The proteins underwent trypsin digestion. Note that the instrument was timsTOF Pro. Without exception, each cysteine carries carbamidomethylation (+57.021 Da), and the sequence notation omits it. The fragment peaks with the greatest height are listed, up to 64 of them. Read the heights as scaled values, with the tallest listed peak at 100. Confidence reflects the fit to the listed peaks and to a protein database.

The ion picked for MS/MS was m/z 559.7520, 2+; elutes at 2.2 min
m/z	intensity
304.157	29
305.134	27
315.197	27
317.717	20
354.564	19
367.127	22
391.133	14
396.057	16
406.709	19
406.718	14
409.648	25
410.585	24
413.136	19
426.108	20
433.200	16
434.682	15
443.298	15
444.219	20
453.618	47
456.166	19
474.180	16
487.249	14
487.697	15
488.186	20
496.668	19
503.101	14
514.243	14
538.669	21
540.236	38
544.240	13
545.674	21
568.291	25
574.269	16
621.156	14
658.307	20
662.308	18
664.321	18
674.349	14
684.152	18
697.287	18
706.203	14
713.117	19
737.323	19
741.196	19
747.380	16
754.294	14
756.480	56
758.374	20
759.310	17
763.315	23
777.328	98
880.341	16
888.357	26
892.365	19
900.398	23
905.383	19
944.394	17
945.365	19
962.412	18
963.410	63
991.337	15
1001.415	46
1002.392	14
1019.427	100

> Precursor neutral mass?
1117.489 Da, the result of (m/z minus 1.00728) times 2.

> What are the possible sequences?
VGGQDTQEER
Est. probability: 0.99
Also possible: n/a

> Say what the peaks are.
- 304.157: y2
- 433.200: y3
- 474.180: DTQE internal
- 540.236: b6-H2O
- 544.240: y4-NH3
- 662.308: y5
- 759.310: y6-H2O
- 777.328: y6
- 888.357: y7-NH3
- 905.383: y7
- 944.394: b9
- 945.365: y8-NH3
- 962.412: y8
- 1001.415: y9-H2O
- 1002.392: y9-NH3
- 1019.427: y9